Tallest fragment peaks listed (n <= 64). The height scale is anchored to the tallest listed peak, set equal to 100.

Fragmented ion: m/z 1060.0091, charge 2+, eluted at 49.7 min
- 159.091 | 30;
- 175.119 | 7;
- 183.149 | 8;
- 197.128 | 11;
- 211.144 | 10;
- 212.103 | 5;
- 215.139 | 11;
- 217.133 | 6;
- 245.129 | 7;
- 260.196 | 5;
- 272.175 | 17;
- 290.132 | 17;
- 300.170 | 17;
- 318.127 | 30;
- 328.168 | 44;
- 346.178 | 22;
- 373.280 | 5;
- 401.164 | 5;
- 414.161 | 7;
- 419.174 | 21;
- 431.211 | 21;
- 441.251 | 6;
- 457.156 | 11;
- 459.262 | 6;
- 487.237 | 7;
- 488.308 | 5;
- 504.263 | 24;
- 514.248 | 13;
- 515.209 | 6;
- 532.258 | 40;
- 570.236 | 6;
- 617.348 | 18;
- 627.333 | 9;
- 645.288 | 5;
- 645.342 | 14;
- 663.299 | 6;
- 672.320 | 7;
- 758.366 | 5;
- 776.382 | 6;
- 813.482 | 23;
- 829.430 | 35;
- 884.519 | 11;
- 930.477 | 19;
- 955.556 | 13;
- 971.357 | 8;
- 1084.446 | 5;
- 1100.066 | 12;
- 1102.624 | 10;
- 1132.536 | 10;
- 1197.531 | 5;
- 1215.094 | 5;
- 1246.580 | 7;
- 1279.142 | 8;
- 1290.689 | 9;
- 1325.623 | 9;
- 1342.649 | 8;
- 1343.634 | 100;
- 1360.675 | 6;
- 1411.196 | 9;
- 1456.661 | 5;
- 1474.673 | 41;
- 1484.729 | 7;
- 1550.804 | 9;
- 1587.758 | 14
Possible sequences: {"LTMWIMPNSDTPDQ[+0.9840]DLLK": "99%"}
Calculated monoisotopic mass: 2118.0013 Da
Precursor error: +1.1 ppm
Share of listed intensity explained: 76%
Bond coverage: 13 of 17
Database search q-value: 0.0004
Protein match: Extracellular solute-binding protein family 1 (Cthe_1020, A3DE73)
Location: 52-69
Neutral mass: 2118.004 Da
Stretches of unproven order: L1-T2, S9-D10, P12-D13, L17-K18
Fragment ions:
  159.091 imm W
  197.128 b2-H2O+
  212.103 int. PN
  215.139 b2+
  260.196 y2+
  272.175 int. WI-CO
  290.132 int. MW-CO
  300.170 int. WI
  318.127 int. MW
  328.168 b3-H2O+
  346.178 b3+
  373.280 y3+
  401.164 int. SDTP
  414.161 int. PNSD
  419.174 int. TMW
  431.211 int. MWI
  457.156 int. PDQ[+0.9840]D
  488.308 y4+
  504.263 a4+
  514.248 b4-H2O+
  515.209 int. PNSDT
  532.258 b4+
  570.236 int. PDQ[+0.9840]DL
  617.348 y5+
  627.333 b5-H2O+
  645.342 b5+
  672.320 y12++
  758.366 b6-H2O+
  776.382 b6+
  829.430 y7+
  930.477 y8+
  1132.536 y10+
  1246.580 y11+
  1325.623 y12-H2O+
  1343.634 y12+
  1456.661 y13-H2O+
  1474.673 y13+
  1587.758 y14+

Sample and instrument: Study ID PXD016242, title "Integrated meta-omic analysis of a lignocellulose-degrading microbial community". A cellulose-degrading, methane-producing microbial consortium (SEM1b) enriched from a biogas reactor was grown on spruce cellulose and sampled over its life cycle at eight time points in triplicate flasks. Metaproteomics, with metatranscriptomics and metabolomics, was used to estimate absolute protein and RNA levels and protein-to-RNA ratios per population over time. Recorded for this sample: organism: SEM1b microbial consortium (Ruminiclostridium thermocellum, Coprothermobacter proteolyticus, Methanothermobacter thermautotrophicus and others); material: cells from culture; medium: spruce cellulose medium; time: 13 h. Digestion of the proteins employed trypsin. Instrument: Q Exactive (fragmentation by HCD).